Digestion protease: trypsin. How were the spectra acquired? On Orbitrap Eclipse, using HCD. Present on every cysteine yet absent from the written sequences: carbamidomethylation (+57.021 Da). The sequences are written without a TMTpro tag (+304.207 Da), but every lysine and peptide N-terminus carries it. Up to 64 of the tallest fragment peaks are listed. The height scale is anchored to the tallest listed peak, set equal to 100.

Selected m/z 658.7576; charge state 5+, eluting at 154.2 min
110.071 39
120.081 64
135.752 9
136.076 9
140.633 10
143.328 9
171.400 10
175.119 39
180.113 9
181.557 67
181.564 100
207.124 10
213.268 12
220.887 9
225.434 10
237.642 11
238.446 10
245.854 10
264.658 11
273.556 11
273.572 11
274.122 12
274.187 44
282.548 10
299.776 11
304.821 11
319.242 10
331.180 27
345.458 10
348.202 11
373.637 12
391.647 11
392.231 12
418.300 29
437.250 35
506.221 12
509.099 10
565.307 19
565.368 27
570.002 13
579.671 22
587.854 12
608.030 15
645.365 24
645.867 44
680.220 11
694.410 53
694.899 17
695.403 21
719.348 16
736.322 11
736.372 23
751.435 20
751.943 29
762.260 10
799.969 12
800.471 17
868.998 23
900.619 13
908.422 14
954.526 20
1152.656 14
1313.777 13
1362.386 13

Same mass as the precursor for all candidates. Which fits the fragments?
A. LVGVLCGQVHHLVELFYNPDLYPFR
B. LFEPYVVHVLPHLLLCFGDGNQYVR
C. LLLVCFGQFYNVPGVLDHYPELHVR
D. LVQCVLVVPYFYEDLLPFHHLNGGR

B (LFEPYVVHVLPHLLLCFGDGNQYVR). Ion matches (b and y): 3 for A, 15 for B, 3 for C and 2 for D.

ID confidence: near certain
Fragment ions:
ion	m/z
imm. H	110.07
imm. F	120.08
imm. Y	136.08
y_1	175.12
int(LC)	274.12
y_2	274.19
int(LPH)	348.20
b_1	418.30
y_3	437.25
y_4	565.31
b_2	565.37
b_8++	645.37
b_3	694.41
b_9++	694.90
b_9++ 13C	695.40
y_6-NH3	719.35
y_6	736.37
b_10++	751.44
b_10++ 13C	751.94
b_11++	799.97
b_11++ 13C	800.47
y_8	908.42
b_5	954.53
b_7	1152.66